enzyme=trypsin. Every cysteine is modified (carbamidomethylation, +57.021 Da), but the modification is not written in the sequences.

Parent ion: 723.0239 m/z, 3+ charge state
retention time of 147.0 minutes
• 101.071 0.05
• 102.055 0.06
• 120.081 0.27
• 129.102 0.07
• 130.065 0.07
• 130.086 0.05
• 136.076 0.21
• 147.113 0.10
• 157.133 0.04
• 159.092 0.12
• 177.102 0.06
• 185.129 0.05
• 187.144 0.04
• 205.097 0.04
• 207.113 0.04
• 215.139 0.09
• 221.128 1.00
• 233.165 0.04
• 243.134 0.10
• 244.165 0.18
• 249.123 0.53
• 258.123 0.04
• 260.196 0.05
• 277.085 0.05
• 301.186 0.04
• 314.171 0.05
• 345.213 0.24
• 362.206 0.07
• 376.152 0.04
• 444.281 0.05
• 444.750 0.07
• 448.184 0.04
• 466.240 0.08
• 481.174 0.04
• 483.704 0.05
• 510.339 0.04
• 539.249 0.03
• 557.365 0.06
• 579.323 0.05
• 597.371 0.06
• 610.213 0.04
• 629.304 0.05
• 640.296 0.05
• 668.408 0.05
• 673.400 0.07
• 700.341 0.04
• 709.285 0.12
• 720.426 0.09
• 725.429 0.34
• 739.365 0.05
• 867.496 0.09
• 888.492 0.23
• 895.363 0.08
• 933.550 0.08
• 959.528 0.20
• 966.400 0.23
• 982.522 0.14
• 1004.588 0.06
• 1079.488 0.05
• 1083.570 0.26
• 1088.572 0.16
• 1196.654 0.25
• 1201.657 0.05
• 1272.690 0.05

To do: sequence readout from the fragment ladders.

Converting the precursor at m/z 723.0239 (3+) to neutral mass gives 2166.050 Da.

y series, reading in from the C-terminus, initial value water plus a proton (19.018):
y1 147.113: +128.095 = K
y2 260.196: +113.083 = L/I
y4 510.339: +250.143 = a gap consistent with H + L/I
y5 597.371: +87.032 = S
y6 668.408: +71.037 = A
y7 725.429: +57.021 = G
y8 888.492: +163.063 = Y
y9 959.528: +71.036 = A
y10 1088.572: +129.044 = E
y11 1201.657: +113.085 = L/I
y12 1272.690: +71.033 = A
Whole peptide (MH+) minus the last y ion: 894.37 = a gap that this step does not resolve

b fragments, read from the N-terminus, starting with one proton (1.007):
b2 205.097: +204.090 = a gap consistent with F + G
b4 481.174: +276.077 = a gap consistent with E + M(+15.99)
b5 610.213: +129.039 = E
b6 709.285: +99.072 = V
b7 895.363: +186.078 = W
b8 966.400: +71.037 = A
b9 1079.488: +113.088 = L/I

The steps fix {204.090}{276.077}EVWALEAYGAS{250.143}LK, where a mass stands for residues that they leave open. Any L could be I.

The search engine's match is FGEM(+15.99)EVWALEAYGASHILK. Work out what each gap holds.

- FG: calculated 204.090, observed 204.090
- EM(+15.99): calculated 276.078, observed 276.077
- HI: calculated 250.143, observed 250.143
Total: 2166.046 Da calculated, 2166.050 Da from the precursor.

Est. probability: 0.99
Annotation: y1 147.11, y2 260.20, y3++ 187.14, y4 510.34, y5 597.37, y6 668.41, y7 725.43, y8 888.49, y8++ 444.75, y9 959.53, y10 1088.57, y11 1201.66, y12 1272.69, b2 205.10, b4 481.17, b5 610.21, b6 709.29, b7 895.36, b8 966.40, b9 1079.49, y1-H2O 129.10, y1-NH3 130.09, a2 177.10, int. ALE 314.17, int. M(+15.99)EV 376.15, Imm-E 102.06, Imm-F 120.08, Imm-Y 136.08, Imm-W 159.09